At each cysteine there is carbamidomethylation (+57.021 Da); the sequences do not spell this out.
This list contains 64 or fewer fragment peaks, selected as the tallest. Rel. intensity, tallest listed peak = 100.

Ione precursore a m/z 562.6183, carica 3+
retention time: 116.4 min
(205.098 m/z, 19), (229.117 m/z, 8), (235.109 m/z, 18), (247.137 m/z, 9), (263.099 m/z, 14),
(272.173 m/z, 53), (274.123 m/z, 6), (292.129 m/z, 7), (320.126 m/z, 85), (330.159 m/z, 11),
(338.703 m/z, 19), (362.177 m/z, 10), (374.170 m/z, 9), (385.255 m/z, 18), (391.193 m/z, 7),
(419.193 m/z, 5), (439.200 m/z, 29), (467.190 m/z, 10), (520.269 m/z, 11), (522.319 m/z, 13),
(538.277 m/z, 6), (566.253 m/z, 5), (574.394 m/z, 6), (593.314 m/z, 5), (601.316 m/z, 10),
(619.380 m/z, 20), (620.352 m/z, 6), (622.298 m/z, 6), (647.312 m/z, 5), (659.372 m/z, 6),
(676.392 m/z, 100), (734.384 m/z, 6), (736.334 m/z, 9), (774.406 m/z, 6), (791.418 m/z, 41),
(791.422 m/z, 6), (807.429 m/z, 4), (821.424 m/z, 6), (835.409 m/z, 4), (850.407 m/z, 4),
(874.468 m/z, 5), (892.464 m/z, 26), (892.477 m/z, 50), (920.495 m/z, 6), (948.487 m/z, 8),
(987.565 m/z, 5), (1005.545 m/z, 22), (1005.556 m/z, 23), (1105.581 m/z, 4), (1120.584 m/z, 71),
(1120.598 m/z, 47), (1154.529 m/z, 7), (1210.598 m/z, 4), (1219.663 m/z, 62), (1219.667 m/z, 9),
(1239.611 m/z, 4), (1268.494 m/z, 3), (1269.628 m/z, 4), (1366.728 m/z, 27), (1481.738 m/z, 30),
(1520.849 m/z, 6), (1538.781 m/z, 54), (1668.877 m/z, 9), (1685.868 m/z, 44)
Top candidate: FGDFVDLTDGPHIPR, almost certain, 99%
Mods: none; Calculated mass: 1684.8209 Da; Error: +7.2 ppm; Matched intensity: 64%; Bond coverage: 13 of 14
Fragment assignments: 205.098 b2; 272.173 y2; 292.129 a3; 320.126 b3; 338.703 y6 2+; 385.255 y3; 419.193 internal GDFV; 439.200 a4; 467.190 b4; 522.319 y4; 566.253 b5; 601.316 y11-H2O 2+; 619.380 y5; 659.372 y6-NH3; 676.392 y6; 791.418 y7; 874.468 y8-H2O; 892.464 y8; 1005.545 y9; 1120.584 y10; 1219.663 y11; 1366.728 y12; 1481.738 y13; 1538.781 y14

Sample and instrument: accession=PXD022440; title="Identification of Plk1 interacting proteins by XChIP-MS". Sample organism: Xenopus laevis. The sample: material: chromatin immunoprecipitate from sperm nuclei replicated in egg extract; extract: formaldehyde cross-linked chromatin immunoprecipitation, in-gel tryptic digest. Proteolysis was carried out with trypsin. For these measurements the instrument was TripleTOF 4600.